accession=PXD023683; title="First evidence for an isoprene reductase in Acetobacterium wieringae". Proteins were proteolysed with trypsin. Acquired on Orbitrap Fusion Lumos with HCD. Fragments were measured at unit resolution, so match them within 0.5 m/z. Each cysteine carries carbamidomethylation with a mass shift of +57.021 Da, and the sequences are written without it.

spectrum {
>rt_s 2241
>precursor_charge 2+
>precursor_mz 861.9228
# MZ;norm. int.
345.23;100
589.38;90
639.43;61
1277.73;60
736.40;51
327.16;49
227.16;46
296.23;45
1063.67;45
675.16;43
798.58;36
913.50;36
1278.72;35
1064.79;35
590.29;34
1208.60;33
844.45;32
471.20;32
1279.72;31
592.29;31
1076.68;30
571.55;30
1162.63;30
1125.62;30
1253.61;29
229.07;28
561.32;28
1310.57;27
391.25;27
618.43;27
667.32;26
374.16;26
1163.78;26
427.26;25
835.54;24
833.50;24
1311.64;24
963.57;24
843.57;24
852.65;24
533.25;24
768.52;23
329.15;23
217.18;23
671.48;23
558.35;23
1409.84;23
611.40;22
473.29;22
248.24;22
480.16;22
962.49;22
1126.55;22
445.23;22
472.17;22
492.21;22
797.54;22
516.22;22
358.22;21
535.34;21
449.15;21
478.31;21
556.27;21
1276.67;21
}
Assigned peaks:
* 478.31 = y(4)+
* 592.29 = y(5)+ +N
* 833.50 = y(7)+ +QL
* 962.49 = y(8)+ +E
* 1076.68 = y(9)+ +N
* 1278.72 = y(11)+ +AM
* 229.07 = b(2)+ +LD
* 445.23 = b(4)+ +DT
* 516.22 = b(5)+ +A
* 427.26 = b(4)-H2O+
* 1279.72 = y(11)+ isotope
First choice: LDDTAMNEQLNAFIK
Match confidence: 90%
PTMs: none
Error: +0.9 ppm
Cleavages seen: 8 of 14
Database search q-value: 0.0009
Neutral mass: 1721.831 Da
Residues whose order the peaks leave open: L1-D2, D3-T4, Q9-L10, A12-K15